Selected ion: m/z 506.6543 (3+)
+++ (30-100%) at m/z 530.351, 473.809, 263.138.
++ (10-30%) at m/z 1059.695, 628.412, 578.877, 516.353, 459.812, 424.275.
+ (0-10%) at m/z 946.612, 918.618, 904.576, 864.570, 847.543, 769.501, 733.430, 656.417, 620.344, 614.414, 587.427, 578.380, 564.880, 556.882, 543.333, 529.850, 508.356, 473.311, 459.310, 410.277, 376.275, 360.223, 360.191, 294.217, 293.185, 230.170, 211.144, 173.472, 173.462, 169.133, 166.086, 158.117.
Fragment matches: 530.351 b5++, 263.138 y2, 473.809 b4++, 578.877 b6++, 424.275 b3++, 628.412 b7++, 1059.695 b5, 587.427 b1, 946.612 b4, 847.543 b3, 230.170 tag ion, 918.618 a4, 294.217 b1++, 360.191 internal PYV, 166.086 y1, 211.144 internal LP
Rank 1: (tmt)-K(tmt)PYVLPVPF
Certainty: 0.99
Modifications: a TMT 6/10/11-plex tag on the N-terminus and a TMT 6/10/11-plex tag on K1 | Elemental formula: C71[13C]8H122N12[15N]2O15 | Theoretical neutral mass: 1516.9423 Da | Precursor error: -0.8 ppm | Share of listed intensity explained: 73% | Bond coverage: 7 of 8 | Protein's organism: Chaetomium thermophilum | Neutral mass: 1516.941 Da | Termini: one end was not made by the enzyme | Order taken from the database: P2-Y3

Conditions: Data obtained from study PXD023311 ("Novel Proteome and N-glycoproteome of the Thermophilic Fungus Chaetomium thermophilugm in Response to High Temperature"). Material from Thermochaetoides thermophila was analysed. Recorded for this sample: strain: CGMCC 3.17990; material: mycelium; medium: CCM medium; time: 3 days growth; temperature: 30, 50 and 55 °C mixed in one TMT set; fraction: 15. Proteins were proteolysed with trypsin. Mass spectrometer: Q Exactive Plus. Fragmentation method: HCD.